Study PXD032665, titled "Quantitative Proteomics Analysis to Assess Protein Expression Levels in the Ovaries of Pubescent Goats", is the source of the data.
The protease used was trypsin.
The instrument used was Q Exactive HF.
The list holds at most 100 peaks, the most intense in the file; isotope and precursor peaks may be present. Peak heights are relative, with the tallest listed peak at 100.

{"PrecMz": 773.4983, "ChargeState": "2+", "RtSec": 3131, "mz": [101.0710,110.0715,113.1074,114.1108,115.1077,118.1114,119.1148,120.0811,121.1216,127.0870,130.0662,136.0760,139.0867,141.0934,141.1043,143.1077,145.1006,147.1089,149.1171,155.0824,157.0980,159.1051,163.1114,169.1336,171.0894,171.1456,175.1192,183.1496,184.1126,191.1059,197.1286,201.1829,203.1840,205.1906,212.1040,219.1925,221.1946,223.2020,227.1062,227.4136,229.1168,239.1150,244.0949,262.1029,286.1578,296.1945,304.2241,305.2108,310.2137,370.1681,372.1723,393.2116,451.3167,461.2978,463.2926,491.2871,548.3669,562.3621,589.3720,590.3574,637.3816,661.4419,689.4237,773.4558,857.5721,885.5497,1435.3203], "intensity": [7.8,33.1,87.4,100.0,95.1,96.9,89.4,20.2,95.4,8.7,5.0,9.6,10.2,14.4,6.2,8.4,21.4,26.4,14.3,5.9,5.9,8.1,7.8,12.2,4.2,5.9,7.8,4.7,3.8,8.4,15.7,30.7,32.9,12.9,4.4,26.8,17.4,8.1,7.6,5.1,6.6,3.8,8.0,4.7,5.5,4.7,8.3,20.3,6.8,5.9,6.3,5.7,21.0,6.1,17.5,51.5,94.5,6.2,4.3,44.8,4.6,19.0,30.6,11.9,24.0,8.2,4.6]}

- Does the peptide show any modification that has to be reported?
  Yes. Modification list: an iTRAQ 8-plex tag on the N-terminus and an iTRAQ 8-plex tag on K8.

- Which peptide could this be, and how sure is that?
  [+304.2054]-WVVPVLPK[+304.2054] [98%]

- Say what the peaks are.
  114.11 -> reporter, 118.11 -> reporter, 121.12 -> reporter, 115.11 -> reporter, 548.37 -> y2, 119.11 -> reporter, 113.11 -> reporter, 491.29 -> b1, 590.36 -> b2, 689.42 -> b3, 857.57 -> y5, 451.32 -> y1, 305.21 -> intact tag, 661.44 -> y3, 463.29 -> a1, 885.55 -> b5, 562.36 -> a2, 296.19 -> internal-VVP

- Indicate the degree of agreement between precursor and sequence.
  -5.4 ppm, based on a calculated m/z of 773.5025.

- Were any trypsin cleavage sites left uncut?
  None present.

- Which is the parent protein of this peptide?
  ubiquitinyl hydrolase 1 (USP9Y, A0A452EIX4), residues 83 to 90; number of other genes with the same peptide: 1.

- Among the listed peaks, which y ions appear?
  y1, y2, y3 and y5.